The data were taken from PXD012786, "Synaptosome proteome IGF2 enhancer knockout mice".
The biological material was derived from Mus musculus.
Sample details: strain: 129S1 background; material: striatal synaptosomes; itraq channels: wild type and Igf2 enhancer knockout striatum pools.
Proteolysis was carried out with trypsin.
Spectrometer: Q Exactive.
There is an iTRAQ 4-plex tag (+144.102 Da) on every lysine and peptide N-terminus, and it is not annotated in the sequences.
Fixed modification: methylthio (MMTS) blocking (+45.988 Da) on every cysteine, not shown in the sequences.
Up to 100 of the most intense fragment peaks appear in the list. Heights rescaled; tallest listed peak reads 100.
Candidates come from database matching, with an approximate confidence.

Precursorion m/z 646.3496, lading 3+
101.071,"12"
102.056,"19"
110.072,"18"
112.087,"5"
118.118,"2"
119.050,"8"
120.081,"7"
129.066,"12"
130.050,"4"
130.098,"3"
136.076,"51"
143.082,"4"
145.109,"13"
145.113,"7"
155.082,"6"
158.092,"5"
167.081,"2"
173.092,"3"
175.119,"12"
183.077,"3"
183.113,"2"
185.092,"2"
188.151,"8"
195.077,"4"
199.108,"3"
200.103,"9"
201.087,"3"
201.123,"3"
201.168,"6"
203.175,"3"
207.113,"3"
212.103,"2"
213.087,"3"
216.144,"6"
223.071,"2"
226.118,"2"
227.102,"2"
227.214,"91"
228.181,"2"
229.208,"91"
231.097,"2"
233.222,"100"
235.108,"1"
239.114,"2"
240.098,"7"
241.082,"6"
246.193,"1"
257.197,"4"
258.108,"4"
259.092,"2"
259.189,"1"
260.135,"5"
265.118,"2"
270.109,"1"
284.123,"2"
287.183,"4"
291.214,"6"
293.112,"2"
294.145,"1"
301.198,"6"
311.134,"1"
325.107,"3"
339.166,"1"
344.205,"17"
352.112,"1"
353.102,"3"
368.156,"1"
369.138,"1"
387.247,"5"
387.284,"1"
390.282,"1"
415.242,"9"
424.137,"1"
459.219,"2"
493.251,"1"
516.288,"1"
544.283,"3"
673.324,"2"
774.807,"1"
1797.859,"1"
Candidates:
#1 AAGAEEYAQQEVVKR, probability 0.99
PTMs: only the fixed ones; Monoisotopic mass: 1936.0258 Da; Precursor error: +0.6 ppm; Bond coverage: 7 of 14; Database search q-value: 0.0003
Assignments: imm. Q 101.07, imm. E 102.06, imm. R-NH3 112.09, imm. Y 136.08, whole tag 145.11, y1-NH3 158.09, y1 175.12, a1 188.15, b1 216.14, a2 259.19, b2 287.18, b3 344.21, a4 387.25, b4 415.24, a5 516.29, b5 544.28, b6 673.32